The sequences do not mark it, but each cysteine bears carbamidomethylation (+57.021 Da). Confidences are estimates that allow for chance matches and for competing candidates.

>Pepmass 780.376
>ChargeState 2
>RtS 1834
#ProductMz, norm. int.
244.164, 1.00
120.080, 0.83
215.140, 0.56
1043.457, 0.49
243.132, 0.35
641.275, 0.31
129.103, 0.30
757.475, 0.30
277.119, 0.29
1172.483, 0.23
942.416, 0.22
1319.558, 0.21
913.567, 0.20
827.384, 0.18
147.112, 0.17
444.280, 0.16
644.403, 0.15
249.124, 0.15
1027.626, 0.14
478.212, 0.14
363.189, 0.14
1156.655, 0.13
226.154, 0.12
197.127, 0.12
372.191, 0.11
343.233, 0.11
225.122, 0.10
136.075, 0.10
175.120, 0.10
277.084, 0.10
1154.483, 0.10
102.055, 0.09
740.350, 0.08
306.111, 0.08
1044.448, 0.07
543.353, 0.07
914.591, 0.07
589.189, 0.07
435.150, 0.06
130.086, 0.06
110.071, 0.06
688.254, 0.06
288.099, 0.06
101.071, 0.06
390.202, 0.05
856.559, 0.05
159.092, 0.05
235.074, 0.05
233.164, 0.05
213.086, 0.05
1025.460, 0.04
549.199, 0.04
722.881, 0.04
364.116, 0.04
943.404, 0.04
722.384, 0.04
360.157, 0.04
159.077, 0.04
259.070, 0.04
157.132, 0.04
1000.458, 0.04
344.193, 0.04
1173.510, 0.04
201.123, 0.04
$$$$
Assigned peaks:
147.112  y1
215.140  b2
740.350  b6
827.384  b7
1043.457  b9
1172.483  b10
129.103  y1-H2O
130.086  y1-NH3
197.127  b2-H2O
1025.460  b9-H2O
1154.483  b10-H2O
101.071  immonium Q
102.055  immonium E
110.071  immonium H
Putative IDs:
  TIQEHMSESEQLK 0.95
PTMs: none
Elemental formula: C64H106N18O25S
Calculated monoisotopic mass: 1558.7297 Da
Bond coverage: 6 of 12
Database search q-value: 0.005
Residues whose order the peaks leave open: T1-I2, Q3-M6, E8-S9, Q11-L12

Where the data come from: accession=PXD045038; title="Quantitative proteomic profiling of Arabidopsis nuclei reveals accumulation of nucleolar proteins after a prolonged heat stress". The sample was sourced from Arabidopsis thaliana. enzyme=trypsin. Instrument used: Q Exactive Plus.